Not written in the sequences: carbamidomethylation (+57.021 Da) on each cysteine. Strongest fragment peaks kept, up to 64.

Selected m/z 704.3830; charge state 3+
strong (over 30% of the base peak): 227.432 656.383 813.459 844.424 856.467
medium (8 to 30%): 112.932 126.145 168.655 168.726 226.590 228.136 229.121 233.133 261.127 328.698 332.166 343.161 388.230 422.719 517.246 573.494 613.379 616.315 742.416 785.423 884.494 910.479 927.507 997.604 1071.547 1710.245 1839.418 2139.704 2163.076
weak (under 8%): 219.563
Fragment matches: y3 (388.230) | y5 (656.383) | y5++ (328.698) | y6 (785.423) | y7 (856.467) | y8 (927.507) | b2 (261.127) | b3 (332.166) | b5 (517.246) | b6 (616.315) | b8 (844.424) | b10 (1071.547) | y8-NH3 (910.479) | a2 (233.133) | int(QV) (228.136) | int(LD) (229.121) | int(DIN) (343.161)
Assignment: M[Oxidation]IAGQVLDINLAAEPK[Carbamyl]VNR
Reliability: 90%
PTMs: oxidation on M1 and carbamylation on K16
Monoisotopic mass: 2110.1205 Da
Error: +3.2 ppm
Explained intensity: 53%
Bonds covered: 11 of 18
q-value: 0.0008

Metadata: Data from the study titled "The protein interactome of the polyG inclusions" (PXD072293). The sample originates from Homo sapiens. HEK293T nuclei treated with DNase/RNase, washed with 2 M NaCl and 4% sarcosyl, ultracentrifuged to an insoluble inclusion fraction; trypsin digestion; label-free LC-MS/MS. The protease used was trypsin. Instrument: timsTOF Pro; fragmentation: HCD.